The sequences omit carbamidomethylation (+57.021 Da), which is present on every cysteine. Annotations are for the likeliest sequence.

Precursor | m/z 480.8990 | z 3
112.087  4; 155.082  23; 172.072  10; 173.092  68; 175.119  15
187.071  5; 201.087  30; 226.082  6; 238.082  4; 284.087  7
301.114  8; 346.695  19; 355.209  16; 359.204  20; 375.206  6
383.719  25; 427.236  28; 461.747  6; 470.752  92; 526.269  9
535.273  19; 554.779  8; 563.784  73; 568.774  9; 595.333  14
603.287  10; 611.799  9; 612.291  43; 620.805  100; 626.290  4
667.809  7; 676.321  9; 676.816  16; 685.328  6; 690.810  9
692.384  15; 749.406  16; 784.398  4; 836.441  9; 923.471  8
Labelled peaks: 112.087 Imm-R-17, 155.082 int GP, 172.072 int NG, 173.092 a2, 175.119 y1, 187.071 int GE, 201.087 b2, 301.114 int ENG, 346.695 y6-17(2+), 355.209 y6(2+), 359.204 y3, 375.206 y7-17(2+), 383.719 y7(2+), 427.236 y8(2+), 461.747 y9-18(2+), 470.752 y9(2+), 526.269 y10-18(2+), 535.273 y10(2+), 554.779 y11-18(2+), 563.784 y11(2+), 595.333 y5-17, 611.799 y12-18(2+), 612.291 y12-17(2+), 620.805 y12(2+), 676.321 y13-18(2+), 676.816 y13-17(2+), 685.328 y13(2+), 692.384 y6-17, 749.406 y7-17, 836.441 y8-17, 923.471 y9-17
Putative peptide: AENGESSGPPRPSR
Conf.: 0.99
PTMs: none
Elemental formula: C57H93N21O23
Monoisotopic mass: 1439.6753 Da
Precursor mass error: -0.1 ppm
Share of listed intensity explained: 92%
Precursor neutral mass: 1439.675 Da
Order taken from the database: P9-R11, P12-S13

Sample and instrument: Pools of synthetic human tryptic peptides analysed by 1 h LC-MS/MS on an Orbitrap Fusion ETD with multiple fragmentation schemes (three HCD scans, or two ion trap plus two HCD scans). Sample details: run type: standard. Precursors were fragmented using HCD. Material: synthetic peptides.